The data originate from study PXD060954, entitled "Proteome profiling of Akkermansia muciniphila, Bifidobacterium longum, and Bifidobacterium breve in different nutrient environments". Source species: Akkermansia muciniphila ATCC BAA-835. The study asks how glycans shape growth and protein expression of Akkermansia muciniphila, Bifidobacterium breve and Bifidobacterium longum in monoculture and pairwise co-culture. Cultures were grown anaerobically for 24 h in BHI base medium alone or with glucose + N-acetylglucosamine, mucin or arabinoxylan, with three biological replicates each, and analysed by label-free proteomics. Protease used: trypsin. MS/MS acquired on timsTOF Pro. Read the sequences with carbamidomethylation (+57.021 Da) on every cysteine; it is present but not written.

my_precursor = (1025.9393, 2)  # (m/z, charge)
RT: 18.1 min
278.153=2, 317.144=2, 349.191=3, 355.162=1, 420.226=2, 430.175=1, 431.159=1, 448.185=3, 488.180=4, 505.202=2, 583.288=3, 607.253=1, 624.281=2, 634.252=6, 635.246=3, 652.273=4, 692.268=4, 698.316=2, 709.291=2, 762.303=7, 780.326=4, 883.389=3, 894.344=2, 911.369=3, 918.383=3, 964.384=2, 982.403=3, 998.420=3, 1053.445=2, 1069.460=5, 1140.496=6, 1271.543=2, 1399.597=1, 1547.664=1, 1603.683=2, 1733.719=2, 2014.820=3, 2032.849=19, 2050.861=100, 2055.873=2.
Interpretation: QSTMGFGAMAADNADYAAMK, 0.99
Elemental formula: C85H131N23O30S3; Calculated monoisotopic mass: 2049.8594 Da; Intensity explained: 80%; Species: Akkermansia muciniphila; Residues whose order the peaks leave open: Q1-S2, N13-A14, M19-K20
What each peak is:
* 278.15 = y2
* 317.14 = b3
* 349.19 = y3
* 420.23 = y4
* 430.18 = b4-18
* 431.16 = b4-17
* 448.19 = b4
* 488.18 = b5-17
* 505.20 = b5
* 583.29 = y5
* 624.28 = a6
* 635.25 = b6-17
* 652.27 = b6
* 692.27 = b7-17
* 698.32 = y6
* 709.29 = b7
* 780.33 = b8
* 883.39 = y8
* 894.34 = b9-17
* 911.37 = b9
* 918.38 = y18^2+
* 982.40 = b10
* 998.42 = y9
* 1053.45 = b11
* 1069.46 = y10
* 1140.50 = y11
* 1271.54 = y12
* 1399.60 = y14
* 1603.68 = y16
* 2050.86 = precursor